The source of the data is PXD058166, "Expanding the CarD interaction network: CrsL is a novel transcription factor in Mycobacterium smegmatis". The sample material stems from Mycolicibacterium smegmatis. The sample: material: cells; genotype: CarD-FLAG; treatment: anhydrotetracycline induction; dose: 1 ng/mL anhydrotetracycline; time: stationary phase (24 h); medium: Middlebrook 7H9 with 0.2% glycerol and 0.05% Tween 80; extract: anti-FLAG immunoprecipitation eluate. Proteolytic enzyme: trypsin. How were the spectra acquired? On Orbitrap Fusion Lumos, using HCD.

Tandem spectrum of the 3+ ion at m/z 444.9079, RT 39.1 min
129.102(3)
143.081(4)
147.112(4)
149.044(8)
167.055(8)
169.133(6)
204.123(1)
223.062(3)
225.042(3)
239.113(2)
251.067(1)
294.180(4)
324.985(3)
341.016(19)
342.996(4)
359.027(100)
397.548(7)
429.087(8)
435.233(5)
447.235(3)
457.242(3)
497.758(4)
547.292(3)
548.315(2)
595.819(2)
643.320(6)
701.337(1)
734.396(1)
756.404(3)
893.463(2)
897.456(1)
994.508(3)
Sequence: AAPVTHIWYFK, probability 99%
Chemical formula: C67H93N15O14 | Theoretical neutral mass: 1331.7026 Da | Explained intensity: 22% | Source protein: DNA-directed RNA polymerase subunit beta' (rpoC, A0QS66) | Position in protein: 98-108 | Observed mass: 1331.702 Da | Termini: one end was not made by the enzyme | Order taken from the database: none
Peak assignments:
129.102(3) "y_1-H2O"
143.081(4) "b_2"
147.112(4) "y_1"
149.044(8) "n/a"
167.055(8) "n/a"
169.133(6) "n/a"
204.123(1) "n/a"
223.062(3) "n/a"
225.042(3) "n/a"
239.113(2) "n/a"
251.067(1) "n/a"
294.180(4) "y_2"
324.985(3) "n/a"
341.016(19) "n/a"
342.996(4) "n/a"
359.027(100) "n/a"
397.548(7) "y_9+++"
429.087(8) "n/a"
435.233(5) "n/a"
447.235(3) "y_6++"
457.242(3) "y_3"
497.758(4) "y_7++"
547.292(3) "y_8++"
548.315(2) "n/a"
595.819(2) "y_9++"
643.320(6) "y_4"
701.337(1) "n/a"
734.396(1) "n/a"
756.404(3) "y_5"
893.463(2) "y_6"
897.456(1) "n/a"
994.508(3) "y_7"